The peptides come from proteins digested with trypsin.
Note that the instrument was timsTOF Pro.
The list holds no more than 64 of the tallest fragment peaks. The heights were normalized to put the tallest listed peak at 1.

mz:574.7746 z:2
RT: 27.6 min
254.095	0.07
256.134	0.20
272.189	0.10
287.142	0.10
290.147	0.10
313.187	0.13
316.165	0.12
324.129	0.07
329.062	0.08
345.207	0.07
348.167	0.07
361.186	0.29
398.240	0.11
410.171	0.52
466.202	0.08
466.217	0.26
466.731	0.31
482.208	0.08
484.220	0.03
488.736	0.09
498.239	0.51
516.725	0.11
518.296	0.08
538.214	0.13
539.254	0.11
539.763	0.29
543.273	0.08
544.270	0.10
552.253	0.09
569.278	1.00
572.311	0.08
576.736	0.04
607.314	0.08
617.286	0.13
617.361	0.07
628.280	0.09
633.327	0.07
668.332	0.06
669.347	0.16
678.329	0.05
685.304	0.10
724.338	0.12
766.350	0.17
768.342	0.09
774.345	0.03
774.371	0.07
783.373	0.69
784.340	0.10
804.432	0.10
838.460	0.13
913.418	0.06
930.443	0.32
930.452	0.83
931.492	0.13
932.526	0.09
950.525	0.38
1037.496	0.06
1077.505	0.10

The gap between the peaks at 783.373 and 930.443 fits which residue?
Gap: 147.070 | Match: phenylalanine (F) | Residue mass: 147.068

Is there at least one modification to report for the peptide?
No, there is none to report.

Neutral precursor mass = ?
1147.535 Da [(m/z − 1.00728) × 2].

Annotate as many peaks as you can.
internal-AHD 324.129
b3-H2O 348.167
y3 361.186
internal-FFD 410.171
y4 498.239
y9++ 539.254
y5-NH3 552.253
y5 569.278
y7-NH3 766.350
y7 783.373
y8-NH3 913.418
y8 930.443
y9 1077.505

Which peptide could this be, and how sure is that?
AFFDVAHDAR
Probability: 99%

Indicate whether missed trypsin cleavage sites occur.
The peptide contains none.